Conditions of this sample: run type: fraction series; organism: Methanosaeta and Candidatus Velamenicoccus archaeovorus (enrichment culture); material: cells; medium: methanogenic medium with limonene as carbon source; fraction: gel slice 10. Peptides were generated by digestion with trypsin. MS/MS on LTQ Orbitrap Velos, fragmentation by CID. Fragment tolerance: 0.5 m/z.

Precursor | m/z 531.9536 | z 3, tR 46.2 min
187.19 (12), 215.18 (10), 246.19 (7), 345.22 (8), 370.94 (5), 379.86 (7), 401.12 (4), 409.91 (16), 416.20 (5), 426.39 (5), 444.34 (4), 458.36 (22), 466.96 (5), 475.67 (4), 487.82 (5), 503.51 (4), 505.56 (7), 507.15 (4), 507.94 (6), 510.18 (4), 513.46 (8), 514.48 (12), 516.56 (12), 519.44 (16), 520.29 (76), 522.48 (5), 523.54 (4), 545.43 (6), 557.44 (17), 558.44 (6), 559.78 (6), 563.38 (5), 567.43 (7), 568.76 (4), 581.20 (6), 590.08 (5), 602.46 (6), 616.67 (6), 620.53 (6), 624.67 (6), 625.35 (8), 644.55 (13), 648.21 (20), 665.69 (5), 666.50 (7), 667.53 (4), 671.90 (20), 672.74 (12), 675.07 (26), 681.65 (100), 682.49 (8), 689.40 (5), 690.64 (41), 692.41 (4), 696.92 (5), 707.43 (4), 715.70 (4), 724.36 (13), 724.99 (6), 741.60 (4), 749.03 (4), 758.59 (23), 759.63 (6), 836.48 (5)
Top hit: TINSFGSENSVLVVK, 0.99
Molecular formula: C70H116N18O24 | Calculated mass: 1592.8410 Da | Share of listed intensity explained: 55% | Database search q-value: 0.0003 | Neutral mass: 1592.839 Da | Stretches of unproven order: T1-I2, N3-S4
Identified fragments: 681.65: y13-H2O++; 690.64: y13++; 675.07: b13++; 758.59: y7; 458.36: y4; 557.44: y5; 409.91: b8-H2O++; 519.44: b10++; 724.36: b14++; 644.55: y6; 187.19: a2; 516.56: y10++; 215.18: b2; 625.35: b12++; 379.86: y7++; 246.19: y2; 759.63: y7 isotope; 558.44: y5 isotope; 563.38: b5; 487.82: y9++; 836.48: b8; 416.20: b4; 689.40: b7-H2O; 444.34: y8++; 707.43: b7; 568.76: b11++